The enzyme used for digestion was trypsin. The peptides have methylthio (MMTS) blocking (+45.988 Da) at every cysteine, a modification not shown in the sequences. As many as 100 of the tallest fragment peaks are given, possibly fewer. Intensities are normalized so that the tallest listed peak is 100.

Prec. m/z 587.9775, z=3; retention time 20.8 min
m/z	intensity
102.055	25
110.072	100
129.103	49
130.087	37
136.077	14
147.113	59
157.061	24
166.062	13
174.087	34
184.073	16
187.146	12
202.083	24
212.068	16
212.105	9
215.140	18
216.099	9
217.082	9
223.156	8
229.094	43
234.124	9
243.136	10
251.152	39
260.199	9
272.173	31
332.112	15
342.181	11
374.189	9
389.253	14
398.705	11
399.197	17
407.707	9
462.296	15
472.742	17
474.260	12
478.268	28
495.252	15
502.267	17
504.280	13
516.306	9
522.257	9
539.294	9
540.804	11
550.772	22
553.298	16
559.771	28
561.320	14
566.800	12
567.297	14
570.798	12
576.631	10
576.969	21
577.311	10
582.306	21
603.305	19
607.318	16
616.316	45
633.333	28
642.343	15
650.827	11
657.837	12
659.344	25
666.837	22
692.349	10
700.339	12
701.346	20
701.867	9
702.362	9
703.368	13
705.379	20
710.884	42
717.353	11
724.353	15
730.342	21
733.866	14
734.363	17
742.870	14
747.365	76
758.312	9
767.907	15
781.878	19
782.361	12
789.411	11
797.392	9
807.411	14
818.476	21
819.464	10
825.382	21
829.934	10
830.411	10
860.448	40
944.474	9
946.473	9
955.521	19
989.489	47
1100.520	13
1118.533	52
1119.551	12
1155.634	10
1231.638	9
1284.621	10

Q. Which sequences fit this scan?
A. NNLHQSIHIQDTTIK - 99%

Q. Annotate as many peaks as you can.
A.
- imm H, 110.07
- y1, 147.11
- y1-H2O, 129.10
- b2, 229.09
- y12^2, 710.88
- y1-NH3, 130.09
- y8^2, 478.27
- parent-NH3^3, 582.31
- y7, 818.48
- y6, 705.38
- b12^2, 701.35
- y8, 955.52
- b8^2, 472.74
- b2-NH3, 212.07
- y11^2, 642.34
- y4, 462.30
- b7, 807.41
- b13-H2O^2, 742.87
- y12^3, 474.26
- b7-H2O, 789.41
- b3, 342.18
- b11^2, 650.83
- b12-H2O^2, 692.35
- y5, 577.31
- y10, 1155.63
- y2, 260.20
- y12-NH3^2, 702.36
- b8, 944.47
- y12-H2O^2, 701.87
Looks chimeric with: NSDDTLEEINEDNKK (3+), giving b2 202.08, y3 389.25, y4 504.28, y6 747.37, y7 860.45, y8 989.49, y9 1118.53